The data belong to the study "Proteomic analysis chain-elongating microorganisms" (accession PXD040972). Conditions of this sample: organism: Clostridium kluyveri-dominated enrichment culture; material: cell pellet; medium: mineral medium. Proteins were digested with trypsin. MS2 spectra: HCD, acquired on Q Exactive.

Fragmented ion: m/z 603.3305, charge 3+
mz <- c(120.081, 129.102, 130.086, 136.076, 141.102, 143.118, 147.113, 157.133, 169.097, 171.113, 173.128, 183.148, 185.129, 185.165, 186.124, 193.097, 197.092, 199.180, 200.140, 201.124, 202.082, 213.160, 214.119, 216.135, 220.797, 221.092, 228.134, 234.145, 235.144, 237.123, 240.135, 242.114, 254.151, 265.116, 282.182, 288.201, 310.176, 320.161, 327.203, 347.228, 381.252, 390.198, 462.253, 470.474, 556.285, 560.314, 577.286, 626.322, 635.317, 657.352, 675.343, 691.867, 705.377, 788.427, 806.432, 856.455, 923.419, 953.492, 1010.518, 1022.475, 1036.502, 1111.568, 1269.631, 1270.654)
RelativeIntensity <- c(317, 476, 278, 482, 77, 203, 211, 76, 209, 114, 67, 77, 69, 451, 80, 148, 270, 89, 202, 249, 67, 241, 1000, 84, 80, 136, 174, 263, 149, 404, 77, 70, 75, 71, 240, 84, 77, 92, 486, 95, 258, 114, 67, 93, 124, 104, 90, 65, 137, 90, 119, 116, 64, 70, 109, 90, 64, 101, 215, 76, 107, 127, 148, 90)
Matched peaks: y1 +K at 147.113, y2 +S at 234.145, y3 +I at 347.228, y4 +D at 462.253, y5 +D at 577.286, y6 +K at 705.377, y7 +T at 806.432, y8 +F at 953.492, y9 +G at 1010.518, y10 +T at 1111.568, y10²⁺ at 556.285, y12 +GT at 1269.631, y12²⁺ at 635.317, y13²⁺ +I at 691.867, b2 +VN at 214.119, b3 +L at 327.203, y1-H2O at 129.102, y1-NH3 at 130.086, y2-H2O at 216.135, y12-H2O²⁺ at 626.322, b2-NH3 at 197.092, b3-NH3 at 310.176, a2 at 186.124, int. IG-CO at 143.118, int. IG at 171.113, int. IS-CO at 173.128, int. LV-CO at 185.165, int. NL-CO at 200.140, int. IS at 201.124, int. LV at 213.160, int. NL at 228.134, imm. F at 120.081
Shortlist: {"VNLVIGTTGFTKDDISK": "high"}
Molecular formula: C80H134N20O27; Monoisotopic mass: 1806.9727 Da; Cleavages seen: 14 of 16; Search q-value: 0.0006; Order taken from the database: V1-N2, G6-T7